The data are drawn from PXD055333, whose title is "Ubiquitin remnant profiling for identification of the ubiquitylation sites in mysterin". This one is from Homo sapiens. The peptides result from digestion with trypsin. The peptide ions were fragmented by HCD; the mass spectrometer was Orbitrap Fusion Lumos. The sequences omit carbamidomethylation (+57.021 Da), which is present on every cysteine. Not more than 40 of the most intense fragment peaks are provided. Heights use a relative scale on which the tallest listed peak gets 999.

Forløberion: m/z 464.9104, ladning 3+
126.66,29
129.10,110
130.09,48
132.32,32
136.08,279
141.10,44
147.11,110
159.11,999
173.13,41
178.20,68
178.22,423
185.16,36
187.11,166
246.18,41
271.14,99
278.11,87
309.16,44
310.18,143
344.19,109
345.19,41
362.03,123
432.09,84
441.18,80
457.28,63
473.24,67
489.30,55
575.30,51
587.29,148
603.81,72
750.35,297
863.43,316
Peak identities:
147.11  y1 +K
310.18  y2 +Y
473.24  y3 +Y
587.29  y4 +N
750.35  y5 +Y
863.43  y6 +I
603.81  y8^2 +TK(gg)
187.11  b2 +SV
129.10  y1-H2O
130.09  y1-NH3
159.11  a2
278.11  int(YN)
344.19  int(TK(gg))
441.18  int(YNY)
457.28  int(TK(gg)I)
136.08  imm. Y
Sequences that fit:
- SVTK(gg)IYNYYK: 99%
Modifications: a diglycine remnant of ubiquitin on K4
Theoretical neutral mass: 1391.7085 Da
Mass error: +0.6 ppm
Share of listed intensity explained: 72%
Bonds covered: 7 of 9
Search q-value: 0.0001
Residues the ladder does not order: S1-V2, T3-K4